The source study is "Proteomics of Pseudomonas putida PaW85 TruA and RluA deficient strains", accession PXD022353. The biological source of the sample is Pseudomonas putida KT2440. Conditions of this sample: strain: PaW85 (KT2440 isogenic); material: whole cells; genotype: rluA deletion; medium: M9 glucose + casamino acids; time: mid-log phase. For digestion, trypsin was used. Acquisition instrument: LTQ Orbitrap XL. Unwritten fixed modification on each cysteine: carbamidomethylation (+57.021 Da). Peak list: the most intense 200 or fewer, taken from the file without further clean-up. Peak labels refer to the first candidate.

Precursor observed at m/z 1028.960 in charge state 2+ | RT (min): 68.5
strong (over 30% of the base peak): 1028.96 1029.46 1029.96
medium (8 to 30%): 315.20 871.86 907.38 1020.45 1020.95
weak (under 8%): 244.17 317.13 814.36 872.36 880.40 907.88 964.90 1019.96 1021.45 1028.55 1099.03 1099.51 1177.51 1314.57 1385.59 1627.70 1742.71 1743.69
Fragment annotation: 244.17 (y2) | 315.20 (y3) | 1177.51 (y10) | 1314.57 (y11) | 1385.59 (y12) | 317.13 (b3) | 880.40 (b8) | 1627.70 (b14) | 814.36 (b14(2+)) | 1742.71 (b15) | 871.86 (b15(2+)) | 907.38 (b16(2+)) | 1019.96 (p-H2O(2+)) | 1020.45 (p-NH3(2+)) | 1028.96 (p(2+)) | 872.36 (b15(2+) iso1) | 907.88 (b16(2+) iso1) | 1020.95 (p-NH3(2+) iso1) | 1021.45 (p-NH3(2+) iso2) | 1029.46 (p(2+) iso1) | 1029.96 (p(2+) iso2)
Proposed sequence: MNALNQAHCEACRADAPK
Estimated probability: 0.90
Modifications: only the fixed ones; Chemical formula: C81H133N29O28S3; Theoretical neutral mass: 2055.9037 Da; Intensity explained: 96%; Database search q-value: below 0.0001; Neutral mass: 2055.905 Da